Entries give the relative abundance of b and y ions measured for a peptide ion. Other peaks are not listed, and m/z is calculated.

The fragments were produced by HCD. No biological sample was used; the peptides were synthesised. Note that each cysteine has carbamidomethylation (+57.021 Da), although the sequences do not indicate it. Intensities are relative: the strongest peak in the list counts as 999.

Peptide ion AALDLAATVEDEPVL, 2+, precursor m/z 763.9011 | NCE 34
• 132.102(139) [y(1)]
• 143.081(135) [b(2)]
• 231.170(208) [y(2)]
• 256.166(156) [b(3)]
• 328.223(999) [y(3)]
• 371.193(526) [b(4)]
• 457.266(42) [y(4)]
• 484.277(264) [b(5)]
• 555.314(304) [b(6)]
• 626.351(206) [b(7)]
• 727.398(129) [b(8)]
• 826.467(56) [b(9)]
• 1070.536(76) [b(11)]
• 1199.579(49) [b(12)]

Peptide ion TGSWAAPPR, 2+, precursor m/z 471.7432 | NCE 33
• 159.076(273) [b(2)]
• 175.119(415) [y(1)]
• 272.172(189) [y(2)]
• 349.193(57) [y(6)++]
• 369.224(501) [y(3)]
• 440.262(784) [y(4)]
• 511.299(999) [y(5)]
• 697.378(340) [y(6)]
• 784.410(108) [y(7)]
• 841.432(74) [y(8)]

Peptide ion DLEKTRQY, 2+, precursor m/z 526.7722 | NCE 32
• 182.081(195) [y(1)]
• 229.118(417) [b(2)]
• 348.195(234) [y(5)++]
• 358.161(62) [b(3)]
• 412.717(375) [y(6)++]
• 436.235(173) [b(7)++]
• 466.241(141) [y(3)]
• 469.259(442) [y(7)++]
• 567.289(740) [y(4)]
• 695.383(932) [y(5)]
• 743.405(106) [b(6)]
• 824.426(999) [y(6)]